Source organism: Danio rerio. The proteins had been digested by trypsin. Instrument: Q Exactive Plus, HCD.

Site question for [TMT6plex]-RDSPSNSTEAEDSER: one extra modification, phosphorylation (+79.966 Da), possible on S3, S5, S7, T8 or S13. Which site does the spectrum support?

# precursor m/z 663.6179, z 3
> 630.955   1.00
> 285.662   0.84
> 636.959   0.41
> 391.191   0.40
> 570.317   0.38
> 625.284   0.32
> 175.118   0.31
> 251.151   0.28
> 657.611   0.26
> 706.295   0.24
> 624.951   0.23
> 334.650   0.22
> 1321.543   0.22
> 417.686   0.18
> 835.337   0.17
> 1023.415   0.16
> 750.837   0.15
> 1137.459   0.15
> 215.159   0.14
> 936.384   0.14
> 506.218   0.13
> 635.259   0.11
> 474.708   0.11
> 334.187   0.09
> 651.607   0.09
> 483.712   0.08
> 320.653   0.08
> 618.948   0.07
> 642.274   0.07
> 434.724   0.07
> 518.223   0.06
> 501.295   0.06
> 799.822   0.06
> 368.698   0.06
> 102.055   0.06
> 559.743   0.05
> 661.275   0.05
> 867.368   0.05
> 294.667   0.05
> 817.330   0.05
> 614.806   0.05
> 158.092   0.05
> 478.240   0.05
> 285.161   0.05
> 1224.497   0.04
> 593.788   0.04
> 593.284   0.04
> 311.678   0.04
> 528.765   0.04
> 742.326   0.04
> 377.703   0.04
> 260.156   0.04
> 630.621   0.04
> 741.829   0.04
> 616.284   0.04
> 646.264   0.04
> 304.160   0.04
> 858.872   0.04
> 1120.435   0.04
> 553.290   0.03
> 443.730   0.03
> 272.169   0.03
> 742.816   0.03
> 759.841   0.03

The evidence from b3++ at 334.650, y12++ at 661.275 and y12 at 1321.543 fits S3 and not S5. The assignment to S3 agrees with b3++ at 334.650, y9 at 1023.415 and y12 at 1321.543, while the assignment to S7 does not. For b3++ at 334.650, y9 at 1023.415 and y12 at 1321.543, S3 gives a match and placement on T8 gives none. Modification site S3, peptide [TMT6plex]-RDS[Phospho]PSNSTEAEDSER.

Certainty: very high
Identified fragments: parent-H3PO4+++ (630.955), b3-H3PO4++ (285.662), y3 (391.191), b3-H3PO4 (570.317), y1 (175.118), b2++ (251.151), parent-H2O+++ (657.611), y6 (706.295), b3++ (334.650), y12 (1321.543), b5-H2O++ (417.686), y7 (835.337), y9 (1023.415), b12-H3PO4++ (750.837), y10 (1137.459), y8 (936.384), y4 (506.218), y5 (635.259), b6-H2O++ (474.708), b4-H3PO4++ (334.187), b6++ (483.712), b9++ (642.274), b6-H3PO4++ (434.724), b7-H2O++ (518.223), b2 (501.295), b12++ (799.822), immonium E (102.055), y12++ (661.275), y7-H2O (817.330), y1-NH3 (158.092), b7-H3PO4++ (478.240), y11 (1224.497), b9-H3PO4++ isotope (593.788), b9-H3PO4++ (593.284), b8-H3PO4++ (528.765), b5-H3PO4++ (377.703), y2 (304.160), b14-H3PO4++ (858.872), y10-NH3 (1120.435)